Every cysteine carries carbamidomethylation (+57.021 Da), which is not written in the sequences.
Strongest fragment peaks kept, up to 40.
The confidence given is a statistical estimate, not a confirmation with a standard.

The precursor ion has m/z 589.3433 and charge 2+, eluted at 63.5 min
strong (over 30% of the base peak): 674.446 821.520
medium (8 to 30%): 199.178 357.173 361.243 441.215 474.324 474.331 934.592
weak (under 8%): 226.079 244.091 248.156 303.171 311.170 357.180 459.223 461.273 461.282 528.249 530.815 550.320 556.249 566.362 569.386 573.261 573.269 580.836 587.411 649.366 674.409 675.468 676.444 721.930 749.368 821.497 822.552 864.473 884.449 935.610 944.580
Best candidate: ENLFSLILTK - 0.99
PTMs: none
Molecular formula: C55H92N12O16
Theoretical neutral mass: 1176.6754 Da
Explained intensity: 59%
Backbone bonds with an ion: 7 of 9
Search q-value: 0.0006
Protein match: Uncharacterized protein (NEF87_004662, A0ABY6HXX8)
Protein's organism: Candidatus Lokiarchaeum
Observed mass: 1176.672 Da
What each peak is: y6 674.446; y7 821.520; y8 934.592; y4 474.331; y3 361.243; b3 357.180; y2 248.156; precursor-NH3++ 580.836; b2-H2O 226.079; b5-H2O 573.269; b2 244.091; LFSL internal 461.273; y5 587.411

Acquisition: Sampled organism(s): Candidatus Lokiarchaeum ossiferum. The study asks which proteins interact with the archaeal actin homologue (Lokiactin) in the Asgard archaeon Candidatus Lokiarchaeum ossiferum, as part of work on actin-dependent protrusion dynamics and crawling motility. Formaldehyde-crosslinked enrichment cultures were lysed, and Lokiactin complexes were immunoprecipitated with an anti-Lokiactin antibody, with IgG beads as the negative control, in replicate pull-downs. Sample conditions: material: formaldehyde-crosslinked cell lysate; treatment: IgG beads (control); extract: immunoprecipitation, on-bead digest. The protease used was trypsin. Instrument used: timsTOF HT.